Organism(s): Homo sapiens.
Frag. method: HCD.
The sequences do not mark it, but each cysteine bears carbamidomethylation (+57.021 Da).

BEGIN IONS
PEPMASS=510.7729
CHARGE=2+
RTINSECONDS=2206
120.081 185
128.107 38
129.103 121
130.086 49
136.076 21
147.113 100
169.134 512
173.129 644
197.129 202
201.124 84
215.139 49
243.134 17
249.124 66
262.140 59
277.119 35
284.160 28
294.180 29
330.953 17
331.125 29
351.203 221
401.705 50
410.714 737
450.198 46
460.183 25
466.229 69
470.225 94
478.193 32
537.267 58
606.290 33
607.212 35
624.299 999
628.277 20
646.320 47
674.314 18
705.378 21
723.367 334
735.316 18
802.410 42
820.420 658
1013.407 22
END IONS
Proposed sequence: SIPVSADGFK
ID confidence: 99%
Precursor mass error: +2.4 ppm | Stretches of unproven order: S1-I2
Fragment annotation:
immonium F 120.081
y1-H2O 129.103
y1-NH3 130.086
y1 147.113
internal PV-CO 169.134
a2 173.129
internal PV 197.129
b2 201.124
internal PVS 284.160
y2 294.180
internal SADG 331.125
y3 351.203
y8-H2O^2 401.705
y8^2 410.714
y4 466.229
internal PVSAD 470.225
y5 537.267
y6-H2O 606.290
y6 624.299
y7 723.367
y8-H2O 802.410
y8 820.420